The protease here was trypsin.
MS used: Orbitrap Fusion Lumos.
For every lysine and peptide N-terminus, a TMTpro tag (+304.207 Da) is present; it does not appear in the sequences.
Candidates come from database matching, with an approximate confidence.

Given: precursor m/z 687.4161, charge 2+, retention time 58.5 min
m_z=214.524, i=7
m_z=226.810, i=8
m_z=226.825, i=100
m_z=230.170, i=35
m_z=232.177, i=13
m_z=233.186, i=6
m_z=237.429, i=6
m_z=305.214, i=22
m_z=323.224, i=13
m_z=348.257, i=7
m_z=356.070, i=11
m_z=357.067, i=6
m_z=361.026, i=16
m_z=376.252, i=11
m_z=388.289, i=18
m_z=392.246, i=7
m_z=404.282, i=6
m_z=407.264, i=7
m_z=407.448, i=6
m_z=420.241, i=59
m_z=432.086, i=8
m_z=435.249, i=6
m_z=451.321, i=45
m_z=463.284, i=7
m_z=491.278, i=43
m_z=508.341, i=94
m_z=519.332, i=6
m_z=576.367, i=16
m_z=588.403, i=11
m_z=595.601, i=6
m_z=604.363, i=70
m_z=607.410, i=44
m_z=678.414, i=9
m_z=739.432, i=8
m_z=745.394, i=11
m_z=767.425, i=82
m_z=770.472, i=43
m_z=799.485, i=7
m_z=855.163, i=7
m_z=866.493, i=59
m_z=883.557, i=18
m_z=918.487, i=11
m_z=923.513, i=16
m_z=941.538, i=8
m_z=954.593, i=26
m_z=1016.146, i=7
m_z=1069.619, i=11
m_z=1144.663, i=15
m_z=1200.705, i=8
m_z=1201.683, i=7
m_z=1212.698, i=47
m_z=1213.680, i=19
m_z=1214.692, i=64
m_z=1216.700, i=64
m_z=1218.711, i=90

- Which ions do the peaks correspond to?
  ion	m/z
y1	451.321
y2	508.341
y3	607.410
y4	770.472
y5	883.557
y6	954.593
b1	420.241
b2	491.278
b3	604.363
b4	767.425
b5	866.493
b6	923.513
a1	392.246
a2	463.284
a3	576.367
a4	739.432
precursor-H2O(2+)	678.414
cleaved tag	305.214

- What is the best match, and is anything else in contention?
  DALYVGK
Match probability: 0.99

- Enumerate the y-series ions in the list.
  y1, y2, y3, y4, y5 and y6.